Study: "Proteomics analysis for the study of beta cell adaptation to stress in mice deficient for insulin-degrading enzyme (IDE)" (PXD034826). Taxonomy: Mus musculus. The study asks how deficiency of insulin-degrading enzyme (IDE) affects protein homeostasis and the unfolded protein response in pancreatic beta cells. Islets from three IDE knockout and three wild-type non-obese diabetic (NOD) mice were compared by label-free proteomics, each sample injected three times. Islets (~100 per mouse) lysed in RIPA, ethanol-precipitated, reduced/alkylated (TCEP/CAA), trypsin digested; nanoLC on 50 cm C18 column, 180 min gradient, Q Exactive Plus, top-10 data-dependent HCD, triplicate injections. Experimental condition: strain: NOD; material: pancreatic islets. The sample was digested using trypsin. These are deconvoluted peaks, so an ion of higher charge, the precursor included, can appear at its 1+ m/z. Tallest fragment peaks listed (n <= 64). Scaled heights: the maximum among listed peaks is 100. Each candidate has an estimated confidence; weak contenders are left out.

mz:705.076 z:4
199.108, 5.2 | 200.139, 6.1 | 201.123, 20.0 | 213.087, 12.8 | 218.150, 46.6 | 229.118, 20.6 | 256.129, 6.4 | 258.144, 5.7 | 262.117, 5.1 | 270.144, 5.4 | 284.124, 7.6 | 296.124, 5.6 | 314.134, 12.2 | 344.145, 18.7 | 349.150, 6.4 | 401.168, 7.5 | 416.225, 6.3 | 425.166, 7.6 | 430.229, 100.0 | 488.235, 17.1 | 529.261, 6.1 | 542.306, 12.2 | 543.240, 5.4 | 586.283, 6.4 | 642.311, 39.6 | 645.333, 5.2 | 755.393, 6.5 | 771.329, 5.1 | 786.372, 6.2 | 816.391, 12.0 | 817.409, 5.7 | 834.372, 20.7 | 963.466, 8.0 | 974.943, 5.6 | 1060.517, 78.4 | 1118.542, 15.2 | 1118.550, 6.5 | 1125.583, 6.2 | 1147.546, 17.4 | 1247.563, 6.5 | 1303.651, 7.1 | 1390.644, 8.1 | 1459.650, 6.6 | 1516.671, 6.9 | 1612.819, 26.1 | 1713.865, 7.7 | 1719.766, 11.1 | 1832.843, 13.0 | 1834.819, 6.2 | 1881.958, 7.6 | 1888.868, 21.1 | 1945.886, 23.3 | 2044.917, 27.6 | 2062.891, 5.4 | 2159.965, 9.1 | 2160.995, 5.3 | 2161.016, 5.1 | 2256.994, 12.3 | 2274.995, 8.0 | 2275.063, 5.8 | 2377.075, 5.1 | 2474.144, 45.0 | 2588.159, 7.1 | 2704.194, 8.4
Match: IDDPTDSKPEDWDK[+57.0215]PEHIPDPDAK (0.25); alternatively IDDPTD[+57.0215]SKPEDWDKPEHIPDPDAK (0.10); alternatively IDDPTDSK[+57.0215]PEDWDKPEHIPDPDAK (0.10); alternatively IDDPTDSKPEDWD[+57.0215]KPEHIPDPDAK (0.10)
Same sequence; the site is what is uncertain.
Peaks accounted for under the best match: [(218.150, "y2"), (430.229, "y4"), (642.311, "y6"), (755.393, "y7"), (1118.550, "y10"), (1303.651, "y11"), (1945.886, "y16"), (2161.016, "y18"), (2377.075, "y20"), (2474.144, "y21"), (2704.194, "y23"), (229.118, "b2"), (344.145, "b3"), (2062.891, "b17"), (200.139, "y2-18"), (201.123, "a2"), (199.108, "PT internal"), (213.087, "DP internal"), (284.124, "PDA internal"), (296.124, "DPT-18 internal"), (314.134, "DPT internal"), (401.168, "PTDS internal"), (425.166, "PDPD internal"), (529.261, "PTDSK internal")]